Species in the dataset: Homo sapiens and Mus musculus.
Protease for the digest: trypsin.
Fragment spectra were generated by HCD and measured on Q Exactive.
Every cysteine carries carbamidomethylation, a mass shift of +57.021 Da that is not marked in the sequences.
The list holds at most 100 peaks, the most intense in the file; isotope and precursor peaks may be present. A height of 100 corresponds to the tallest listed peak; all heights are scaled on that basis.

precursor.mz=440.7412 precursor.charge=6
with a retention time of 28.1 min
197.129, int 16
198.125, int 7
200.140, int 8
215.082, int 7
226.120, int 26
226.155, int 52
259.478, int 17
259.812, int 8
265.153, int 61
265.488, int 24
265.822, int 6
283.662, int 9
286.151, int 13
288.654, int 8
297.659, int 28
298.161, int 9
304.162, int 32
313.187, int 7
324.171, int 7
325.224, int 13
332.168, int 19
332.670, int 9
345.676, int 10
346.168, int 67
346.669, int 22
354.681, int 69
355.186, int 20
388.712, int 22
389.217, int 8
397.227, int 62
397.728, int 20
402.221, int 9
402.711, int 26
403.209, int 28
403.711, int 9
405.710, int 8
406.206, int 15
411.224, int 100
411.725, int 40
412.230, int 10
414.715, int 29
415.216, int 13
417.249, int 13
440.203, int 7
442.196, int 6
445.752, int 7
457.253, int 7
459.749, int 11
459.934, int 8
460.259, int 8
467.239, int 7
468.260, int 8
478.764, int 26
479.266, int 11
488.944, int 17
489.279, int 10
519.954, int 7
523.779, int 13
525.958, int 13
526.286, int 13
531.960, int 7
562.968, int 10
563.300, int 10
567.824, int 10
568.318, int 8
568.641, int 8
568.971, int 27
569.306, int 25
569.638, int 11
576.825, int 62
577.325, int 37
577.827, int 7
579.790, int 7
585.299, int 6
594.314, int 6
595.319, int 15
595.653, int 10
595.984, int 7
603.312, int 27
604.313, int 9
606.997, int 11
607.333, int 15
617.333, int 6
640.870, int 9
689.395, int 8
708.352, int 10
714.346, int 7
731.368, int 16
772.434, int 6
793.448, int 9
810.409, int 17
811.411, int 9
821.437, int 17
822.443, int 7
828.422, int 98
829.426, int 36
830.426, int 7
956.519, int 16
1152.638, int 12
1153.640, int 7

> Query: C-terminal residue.
Arginine, written R.

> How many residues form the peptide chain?
Peptide length = 23 residues.

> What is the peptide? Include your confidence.
GRKDHNIPQESPKPVKPQGELER (0.99)

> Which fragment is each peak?
b7++ (411.22), y7 (828.42), b6++ (354.68), b6-NH3++ (346.17), y10++ (576.83), int(PK) (226.16), b7++ M+1 (411.73), y10++ M+1 (577.33), y7 M+1 (829.43), y2 (304.16), y7++ (414.72), b5++ (297.66), y5 (603.31), y8++ (478.76), b7-NH3++ (402.71), int(PQ) (226.12), b6-NH3++ M+1 (346.67), b6++ M+1 (355.19), y7-H2O (810.41), y13+++ (488.94), b7 (821.44), y6 (731.37), y8 (956.52), int(PV) (197.13), y7-NH3++ (406.21), y16+++ M+1 (607.33), y7++ M+1 (415.22), int(KPV) (325.22), y3 (417.25), b9++ (523.78), y2-H2O (286.15), y10 (1152.64), b8++ (459.75), y8++ M+1 (479.27), y16+++ (607.00), b6 (708.35), y13+++ M+1 (489.28), y10-H2O++ (567.82), b7++ M+2 (412.23), b6-H2O++ (345.68), b7-H2O++ (402.22), y5 M+1 (604.31), b5++ M+1 (298.16), y7-H2O M+1 (811.41), y11++ (640.87), a7 (793.45), y7-H2O++ (405.71), y12++ (689.40), y12+++ (459.93), b5-H2O++ (288.65), b10-NH3++ (579.79), y14+++ (531.96), y10 M+1 (1153.64), int(SPK) (313.19), y6-NH3 (714.35), y7 M+2 (830.43), b7 M+1 (822.44), b4 (457.25), int(PQ-CO) (198.13), y10++ M+2 (577.83), y5-H2O (585.30), b5 (594.31), int(PQES) (442.20)